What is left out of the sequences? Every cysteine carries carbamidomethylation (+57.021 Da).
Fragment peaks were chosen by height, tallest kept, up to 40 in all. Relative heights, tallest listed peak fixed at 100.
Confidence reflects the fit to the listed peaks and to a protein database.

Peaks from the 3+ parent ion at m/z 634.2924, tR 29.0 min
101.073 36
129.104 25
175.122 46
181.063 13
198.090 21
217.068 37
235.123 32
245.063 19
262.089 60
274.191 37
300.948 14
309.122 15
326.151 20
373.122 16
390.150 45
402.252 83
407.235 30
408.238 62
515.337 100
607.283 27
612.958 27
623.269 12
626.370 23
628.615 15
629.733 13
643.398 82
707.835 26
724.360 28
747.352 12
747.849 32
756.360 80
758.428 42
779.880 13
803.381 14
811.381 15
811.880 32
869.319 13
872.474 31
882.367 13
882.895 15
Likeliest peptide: M(+15.99)NQPHEEM(+15.99)NDQLQVR
Confidence in the match: almost certain
Modifications: oxidation on M1 and oxidation on M8
Calculated mass: 1899.8203 Da
Precursor error: +18.4 ppm
Share of listed intensity explained: 76%
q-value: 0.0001
Protein: Lysine--tRNA ligase (lysS, A0A291BXU3)
Location: 10-24
Protein's organism: Brochothrix thermosphacta
Order not shown by the fragments: M1-N2, H5-M8
Explained peaks:
ion	m/z
Imm-Q	101.073
y1	175.122
b2-64	198.090
int. PH	235.123
b2-17	245.063
b2	262.089
y2	274.191
b3-64	326.151
b3-17	373.122
b3	390.150
y3	402.252
y4	515.337
precursor-64^3	612.958
y5-17	626.370
precursor-17^3	628.615
b10^2	629.733
y5	643.398
y11^2	707.835
y12-64^2	724.360
y12-18^2	747.352
y12-17^2	747.849
y12^2	756.360
y6	758.428
y13-18^2	811.381
y13-17^2	811.880
y7	872.474

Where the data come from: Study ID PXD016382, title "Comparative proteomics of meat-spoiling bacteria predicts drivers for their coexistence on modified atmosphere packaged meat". Recorded for this sample: material: bacterial cells; medium: meat simulation medium; time: exponential growth phase. Protein cleavage by trypsin. Measured on Q Exactive HF-X (HCD).